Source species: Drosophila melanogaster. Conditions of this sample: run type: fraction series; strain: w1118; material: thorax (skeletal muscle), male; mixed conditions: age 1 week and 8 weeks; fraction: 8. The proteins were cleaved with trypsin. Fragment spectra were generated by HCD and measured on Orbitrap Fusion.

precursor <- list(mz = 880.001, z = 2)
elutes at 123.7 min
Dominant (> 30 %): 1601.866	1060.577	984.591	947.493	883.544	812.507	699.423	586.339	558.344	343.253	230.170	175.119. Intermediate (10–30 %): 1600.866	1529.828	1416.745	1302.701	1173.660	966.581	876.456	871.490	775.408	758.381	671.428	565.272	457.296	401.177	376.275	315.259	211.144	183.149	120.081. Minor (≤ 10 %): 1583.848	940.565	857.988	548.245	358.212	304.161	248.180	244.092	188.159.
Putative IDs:
1. (tmt)-LNELLATPIFNER - secure
Modified residues: a TMT 6/10/11-plex tag on the N-terminus; Molecular formula: C77[13C]4H132N19[15N]O23; Cleavages seen: 10 of 12; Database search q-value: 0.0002; Protein match: LD45860p (REG, Q9V3P3); Protein positions: 35-47; Organism: Drosophila melanogaster; Residues whose order the peaks leave open: P8-I9, F10-N11
Fragment ions:
175.119 → y1 +R
304.161 → y2 +E
565.272 → y4 +FN
775.408 → y6 +PI
876.456 → y7 +T
947.493 → y8 +A
1060.577 → y9 +L
1173.660 → y10 +L
1302.701 → y11 +E
1416.745 → y12 +N
343.253 → b1 +(tmt)-L
457.296 → b2 +N
586.339 → b3 +E
699.423 → b4 +L
812.507 → b5 +L
883.544 → b6 +A
984.591 → b7 +T
401.177 → y3-NH3
548.245 → y4-NH3
758.381 → y6-NH3
966.581 → b7-H2O
315.259 → a1
558.344 → a3
671.428 → a4
871.490 → precursor-NH3^2
183.149 → internal-PI-CO
211.144 → internal-PI
244.092 → internal-NE
358.212 → internal-PIF
120.081 → immonium F
230.170 → tag ion